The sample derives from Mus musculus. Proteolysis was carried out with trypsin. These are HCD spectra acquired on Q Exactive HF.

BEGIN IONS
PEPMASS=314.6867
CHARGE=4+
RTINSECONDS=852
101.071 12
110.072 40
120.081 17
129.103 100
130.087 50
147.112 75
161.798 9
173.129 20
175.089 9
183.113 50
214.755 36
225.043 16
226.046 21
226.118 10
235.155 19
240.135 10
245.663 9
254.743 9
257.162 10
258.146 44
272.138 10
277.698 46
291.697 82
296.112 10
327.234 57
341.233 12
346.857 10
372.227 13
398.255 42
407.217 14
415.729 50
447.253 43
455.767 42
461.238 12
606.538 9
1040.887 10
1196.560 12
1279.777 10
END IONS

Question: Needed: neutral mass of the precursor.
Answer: That works out to 1254.718 Da: (m/z − 1.00728) × 4.

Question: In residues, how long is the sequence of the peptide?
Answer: Residues: 11.

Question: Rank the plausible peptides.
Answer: RGRVLVNDAQK
Confidence: 99%

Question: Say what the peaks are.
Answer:
129.103	y1-18
291.697	b5(2+)
147.112	y1
130.087	y1-17
258.146	y2-17
447.253	b8-17(2+)
398.255	b7(2+)
455.767	b8(2+)
235.155	b4(2+)
341.233	b6(2+)
101.071	Imm-Q
461.238	y4
257.162	y2-18

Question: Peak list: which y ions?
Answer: y1 and y4.

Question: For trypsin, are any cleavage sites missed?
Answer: 2 found, after R1 and R3.

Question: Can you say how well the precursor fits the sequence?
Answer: From the calculated m/z, 314.6862, an error of +1.6 ppm follows.